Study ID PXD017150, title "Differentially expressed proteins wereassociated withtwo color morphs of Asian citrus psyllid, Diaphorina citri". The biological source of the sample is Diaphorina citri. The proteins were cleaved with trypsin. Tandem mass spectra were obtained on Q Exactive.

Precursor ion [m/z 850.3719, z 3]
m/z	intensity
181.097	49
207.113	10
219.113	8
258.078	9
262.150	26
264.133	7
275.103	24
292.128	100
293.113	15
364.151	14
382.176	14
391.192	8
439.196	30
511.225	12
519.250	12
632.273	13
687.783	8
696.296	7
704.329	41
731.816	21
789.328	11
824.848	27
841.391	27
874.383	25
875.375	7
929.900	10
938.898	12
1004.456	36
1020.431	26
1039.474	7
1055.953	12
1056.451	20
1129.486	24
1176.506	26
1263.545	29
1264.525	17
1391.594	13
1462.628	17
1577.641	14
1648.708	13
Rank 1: YQFAYEVADAQSGDYHGQQESR
Confidence: near certain, 99%
Alternative assignments: none
Modifications: none
Elemental formula: C110H153N31O40
Backbone bonds with an ion: 17 of 21
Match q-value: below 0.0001
Observed mass: 2548.094 Da
Residues whose order the peaks leave open: Y1-Q2, G13-D14, G17-Q18, S21-R22
Identified fragments: 219.113 = internal-FA | 262.150 = y2 | 264.133 = a2 | 275.103 = b2-NH3 | 292.128 = b2 | 293.113 = internal-YE | 364.151 = internal-AYE | 382.176 = internal-FAY | 391.192 = y3 | 439.196 = b3 | 519.250 = y4 | 632.273 = y11++ | 687.783 = y12-NH3++ | 696.296 = y12++ | 704.329 = y6 | 731.816 = y13++ | 789.328 = y14++ | 824.848 = y15++ | 841.391 = y7 | 874.383 = y16++ | 929.900 = y17-H2O++ | 938.898 = y17++ | 1004.456 = y8 | 1020.431 = y18++ | 1055.953 = y19++ | 1056.451 = y19++ iso1 | 1129.486 = y20++ | 1176.506 = y10 | 1263.545 = y11 | 1391.594 = y12 | 1462.628 = y13 | 1577.641 = y14 | 1648.708 = y15